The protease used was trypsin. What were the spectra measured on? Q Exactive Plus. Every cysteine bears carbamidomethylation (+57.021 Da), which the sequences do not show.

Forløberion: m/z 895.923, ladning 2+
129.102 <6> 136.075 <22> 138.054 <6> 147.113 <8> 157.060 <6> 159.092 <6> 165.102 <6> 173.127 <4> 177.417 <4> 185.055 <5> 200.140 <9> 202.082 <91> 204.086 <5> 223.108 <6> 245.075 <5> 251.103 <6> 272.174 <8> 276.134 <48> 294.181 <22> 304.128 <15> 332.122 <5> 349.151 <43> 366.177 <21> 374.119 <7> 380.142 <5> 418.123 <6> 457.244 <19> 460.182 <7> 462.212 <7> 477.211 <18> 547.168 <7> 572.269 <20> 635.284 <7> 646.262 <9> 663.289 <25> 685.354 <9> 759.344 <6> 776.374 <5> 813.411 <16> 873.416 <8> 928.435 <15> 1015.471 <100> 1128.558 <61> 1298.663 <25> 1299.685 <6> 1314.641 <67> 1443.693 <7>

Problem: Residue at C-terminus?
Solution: Lysine (K).

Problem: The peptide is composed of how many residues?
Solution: 14 residues.

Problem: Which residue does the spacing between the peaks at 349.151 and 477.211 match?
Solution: The residue mass of glutamine (Q) is 128.059, which matches the gap of 128.060.

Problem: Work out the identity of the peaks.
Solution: y1 +K (147.11), y2 +F (294.18), y3 +Y (457.24), y4 +D (572.27), y5 +L (685.35), y6 +Q (813.41), y7 +D (928.44), y8 +S (1015.47), y9 +I (1128.56), y10 +W (1314.64), b2 +SN (202.08), b3 +F (349.15), b4 +Q (477.21), b5 +W (663.29), b6 +I (776.37), y1-H2O (129.10), b2-NH3 (185.06), b3-NH3 (332.12), b4-NH3 (460.18), b5-NH3 (646.26), b6-NH3 (759.34), internal FQ (276.13), internal FQW (462.21), immonium Y (136.08), immonium W (159.09)

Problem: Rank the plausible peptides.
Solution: SNFQWISDQLDYFK
Match probability: 0.99

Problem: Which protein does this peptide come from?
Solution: PurE domain-containing protein (NEZAVI_LOCUS10865, A0A9P0HHB8), residues 246 to 259.